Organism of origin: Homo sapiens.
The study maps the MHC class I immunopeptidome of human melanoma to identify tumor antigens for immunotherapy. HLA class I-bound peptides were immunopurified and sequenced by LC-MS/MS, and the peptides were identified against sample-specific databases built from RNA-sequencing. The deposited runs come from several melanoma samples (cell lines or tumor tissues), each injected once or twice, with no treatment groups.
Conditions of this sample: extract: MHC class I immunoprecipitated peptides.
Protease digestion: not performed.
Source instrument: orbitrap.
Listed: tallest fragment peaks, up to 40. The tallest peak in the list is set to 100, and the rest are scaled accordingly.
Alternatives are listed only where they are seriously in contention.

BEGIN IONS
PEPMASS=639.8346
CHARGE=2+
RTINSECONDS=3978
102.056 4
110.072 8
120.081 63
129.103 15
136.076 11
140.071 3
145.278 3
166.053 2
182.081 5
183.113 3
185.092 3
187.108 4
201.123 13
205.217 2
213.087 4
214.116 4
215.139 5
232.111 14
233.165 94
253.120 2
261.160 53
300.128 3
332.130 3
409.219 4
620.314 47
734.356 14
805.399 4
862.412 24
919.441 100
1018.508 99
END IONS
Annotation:
120.081 → immonium F
233.165 → a2
253.120 → y2
261.160 → b2
300.128 → int. GGAN
409.219 → y3
620.314 → y5
734.356 → y6
805.399 → y7
862.412 → y8
919.441 → y9
1018.508 → y10
ID: FIVGGANPNRSF
How sure: 99%
Modified residues: none
Molecular formula: C58H87N17O16
Theoretical neutral mass: 1277.6517 Da
Share of listed intensity explained: 83%
Cleavages seen: 8 of 11
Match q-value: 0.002
From protein: Rab9 effector protein with kelch motifs (RABEPK, Q7Z6M1)
Position in protein: 51-62
Organism: Homo sapiens